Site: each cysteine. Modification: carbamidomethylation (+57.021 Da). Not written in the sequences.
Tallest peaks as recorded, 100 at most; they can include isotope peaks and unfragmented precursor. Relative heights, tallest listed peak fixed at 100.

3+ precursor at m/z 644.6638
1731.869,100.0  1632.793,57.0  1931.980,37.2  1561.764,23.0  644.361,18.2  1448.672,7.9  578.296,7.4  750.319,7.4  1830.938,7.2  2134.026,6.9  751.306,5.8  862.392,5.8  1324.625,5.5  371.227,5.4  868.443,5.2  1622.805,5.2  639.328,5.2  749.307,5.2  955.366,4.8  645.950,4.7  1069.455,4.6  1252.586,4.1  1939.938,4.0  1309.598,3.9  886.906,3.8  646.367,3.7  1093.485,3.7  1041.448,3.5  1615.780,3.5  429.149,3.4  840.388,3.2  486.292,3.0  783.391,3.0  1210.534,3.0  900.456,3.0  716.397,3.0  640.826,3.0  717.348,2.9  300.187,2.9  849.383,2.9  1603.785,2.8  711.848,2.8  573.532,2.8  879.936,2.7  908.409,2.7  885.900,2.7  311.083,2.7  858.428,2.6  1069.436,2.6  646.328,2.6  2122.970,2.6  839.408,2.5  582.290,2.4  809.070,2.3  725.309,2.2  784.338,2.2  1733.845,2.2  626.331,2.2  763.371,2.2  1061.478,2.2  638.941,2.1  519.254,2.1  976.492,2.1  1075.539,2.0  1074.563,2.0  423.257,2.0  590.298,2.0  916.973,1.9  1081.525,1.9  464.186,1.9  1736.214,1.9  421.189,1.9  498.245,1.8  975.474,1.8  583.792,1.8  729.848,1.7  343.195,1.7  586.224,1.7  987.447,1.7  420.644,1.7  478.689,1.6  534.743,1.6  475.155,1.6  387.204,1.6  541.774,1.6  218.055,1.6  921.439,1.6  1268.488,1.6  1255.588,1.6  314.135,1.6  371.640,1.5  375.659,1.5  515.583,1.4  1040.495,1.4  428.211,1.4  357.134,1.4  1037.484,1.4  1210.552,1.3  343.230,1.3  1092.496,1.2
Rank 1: TVVALCGQRDHASNIYK 90%
Mods: only the fixed ones
Chemical formula: C82H134N26O26S
Monoisotopic mass: 1930.9683 Da
Protein: CD151 antigen (CD151, P48509)
Location: 187-203
Explained peaks: y15 at 1731.87, y14 at 1632.79, parent at 1931.98, y13 at 1561.76, y12 at 1448.67, y16 at 1830.94, b4 at 371.23, b15 at 1622.81, y14-17 at 1615.78, b3 at 300.19, b6-18 at 626.33, y3 at 423.26, b10-18^2 at 541.77

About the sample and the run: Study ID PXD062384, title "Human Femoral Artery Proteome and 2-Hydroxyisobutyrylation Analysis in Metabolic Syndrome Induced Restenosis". The sample was prepared from Homo sapiens. Proteins were subjected to digestion with trypsin. The measurements were made on timsTOF Pro. Fragments with a clear isotope pattern were recalculated as singly charged ions.